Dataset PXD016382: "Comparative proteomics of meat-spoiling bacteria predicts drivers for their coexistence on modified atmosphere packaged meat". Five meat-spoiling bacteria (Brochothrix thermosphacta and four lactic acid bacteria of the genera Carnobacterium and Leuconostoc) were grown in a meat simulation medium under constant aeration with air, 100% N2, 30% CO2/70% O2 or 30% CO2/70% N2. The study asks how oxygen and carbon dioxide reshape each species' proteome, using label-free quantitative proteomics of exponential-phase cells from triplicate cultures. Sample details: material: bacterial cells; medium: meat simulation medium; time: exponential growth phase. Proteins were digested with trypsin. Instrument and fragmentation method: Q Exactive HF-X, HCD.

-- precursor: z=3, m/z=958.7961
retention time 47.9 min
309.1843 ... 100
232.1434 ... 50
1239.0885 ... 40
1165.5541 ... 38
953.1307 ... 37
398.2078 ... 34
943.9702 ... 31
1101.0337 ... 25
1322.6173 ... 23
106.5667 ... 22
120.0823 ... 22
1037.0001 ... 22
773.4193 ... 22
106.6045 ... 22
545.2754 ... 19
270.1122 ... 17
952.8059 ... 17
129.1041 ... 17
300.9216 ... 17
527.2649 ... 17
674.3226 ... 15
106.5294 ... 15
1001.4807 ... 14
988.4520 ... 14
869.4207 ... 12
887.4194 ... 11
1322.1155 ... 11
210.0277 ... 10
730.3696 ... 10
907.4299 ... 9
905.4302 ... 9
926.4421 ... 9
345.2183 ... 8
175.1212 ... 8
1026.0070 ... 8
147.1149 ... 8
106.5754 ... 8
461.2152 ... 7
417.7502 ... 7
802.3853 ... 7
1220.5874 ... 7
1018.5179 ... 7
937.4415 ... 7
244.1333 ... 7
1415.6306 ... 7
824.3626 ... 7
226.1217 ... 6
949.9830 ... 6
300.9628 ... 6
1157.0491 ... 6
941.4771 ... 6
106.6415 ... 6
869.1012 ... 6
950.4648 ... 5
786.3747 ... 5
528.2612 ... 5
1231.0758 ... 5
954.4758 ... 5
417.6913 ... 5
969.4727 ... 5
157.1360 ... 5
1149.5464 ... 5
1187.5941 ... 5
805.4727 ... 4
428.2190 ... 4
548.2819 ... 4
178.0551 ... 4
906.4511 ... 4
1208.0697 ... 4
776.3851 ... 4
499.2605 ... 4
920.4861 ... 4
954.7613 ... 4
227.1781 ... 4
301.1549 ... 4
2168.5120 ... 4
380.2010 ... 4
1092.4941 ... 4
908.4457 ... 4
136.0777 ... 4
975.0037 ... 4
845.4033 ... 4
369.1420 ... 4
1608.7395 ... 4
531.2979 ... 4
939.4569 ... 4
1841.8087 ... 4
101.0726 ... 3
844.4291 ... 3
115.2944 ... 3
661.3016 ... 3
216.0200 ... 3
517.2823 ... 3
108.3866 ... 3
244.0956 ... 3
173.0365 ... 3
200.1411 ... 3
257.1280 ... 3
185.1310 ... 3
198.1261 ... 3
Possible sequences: {"PGDKFEQADITTRPMSYLYAENDGR": 0.99}
Mods: none; Share of listed intensity explained: 56%; Measured neutral mass: 2873.366 Da; Residues whose order the peaks leave open: P14-M15, S16-Y17, A20-E21, N22-D23
Ions assigned: 101.0726 (immonium Q) | 120.0823 (immonium F) | 136.0777 (immonium Y) | 175.1212 (y1+) | 232.1434 (y2+) | 244.0956 (int. EN) | 244.1333 (int. DK) | 270.1122 (b3+) | 301.1549 (int. GDK) | 380.2010 (b4-H2O+) | 398.2078 (b4+) | 428.2190 (int. QADI) | 461.2152 (y4+) | 517.2823 (a5+) | 527.2649 (b5-H2O+) | 545.2754 (b5+) | 661.3016 (y6+) | 674.3226 (b6+) | 730.3696 (b13++) | 786.3747 (y13++) | 802.3853 (b7+) | 824.3626 (y7+) | 844.4291 (b15++) | 887.4194 (y15++) | 907.4299 (y23+++) | 926.4421 (y24+++) | 937.4415 (y8+) | 943.9702 (y16++) | 952.8059 (p-H2O+++) | 953.1307 (p-NH3+++) | 969.4727 (b17++) | 988.4520 (b9+) | 1001.4807 (y17++) | 1026.0070 (b18++) | 1037.0001 (y18++) | 1101.0337 (y19++) | 1157.0491 (y20-NH3++) | 1165.5541 (y20++) | 1239.0885 (y21++) | 1322.1155 (b23++) | 1322.6173 (b23++ iso1) | 1415.6306 (y12+)